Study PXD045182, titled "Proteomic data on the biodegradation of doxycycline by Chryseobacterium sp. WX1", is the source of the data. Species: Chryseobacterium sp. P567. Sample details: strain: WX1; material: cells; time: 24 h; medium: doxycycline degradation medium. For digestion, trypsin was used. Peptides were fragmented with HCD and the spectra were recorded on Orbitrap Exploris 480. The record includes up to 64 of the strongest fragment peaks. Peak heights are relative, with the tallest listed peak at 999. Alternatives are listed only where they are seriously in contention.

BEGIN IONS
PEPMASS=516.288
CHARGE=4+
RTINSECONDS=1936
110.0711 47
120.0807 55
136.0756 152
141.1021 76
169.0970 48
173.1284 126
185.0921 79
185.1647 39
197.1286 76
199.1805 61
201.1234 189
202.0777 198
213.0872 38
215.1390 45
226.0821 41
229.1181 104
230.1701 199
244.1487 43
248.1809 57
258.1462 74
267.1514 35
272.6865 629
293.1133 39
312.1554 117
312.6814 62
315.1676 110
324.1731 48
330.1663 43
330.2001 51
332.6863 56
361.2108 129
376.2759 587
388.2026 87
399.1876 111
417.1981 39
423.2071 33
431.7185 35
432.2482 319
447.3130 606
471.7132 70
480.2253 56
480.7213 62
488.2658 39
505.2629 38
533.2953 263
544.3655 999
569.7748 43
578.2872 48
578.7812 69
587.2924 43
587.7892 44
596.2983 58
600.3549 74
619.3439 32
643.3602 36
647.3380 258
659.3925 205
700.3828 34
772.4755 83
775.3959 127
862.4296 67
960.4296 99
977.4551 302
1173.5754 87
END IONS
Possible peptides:
  [+229.1629]-MATNQSDITVIDPAK[+229.1629] (confidence 99%)
Chemical formula: C83[13C]8H154N20[15N]2O29S | Intensity explained: 74% | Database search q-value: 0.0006 | Protein: non-specific protein-tyrosine kinase (EU348_12755, A0A411DNQ4) | Residues: 501-515 | Observed mass: 2061.123 Da
Peaks accounted for: 544.37 [y3], 272.69 [y3 2+], 447.31 [y2], 376.28 [y1], 432.25 [b2], 977.46 [b7], 533.30 [b3], 647.34 [b4], 659.39 [y4], 230.17 [tag ion], 201.12 [int(TV)], 361.21 [b1], 775.40 [b5], 173.13 [int(TV-CO)], 312.16 [int(DIT-H2O)], 229.12 [int(DI)], 960.43 [b7-NH3], 1173.58 [b9-H2O], 772.48 [y5], 185.09 [int(DP-CO)], 141.10 [int(PA-CO)], 197.13 [int(IT-H2O)], 862.43 [b6], 330.20 [y4 2+], 169.10 [int(PA)], 215.14 [int(IT)], 330.17 [int(DIT)], 417.20 [int(SDIT)], 213.09 [int(DP)], 619.34 [a4]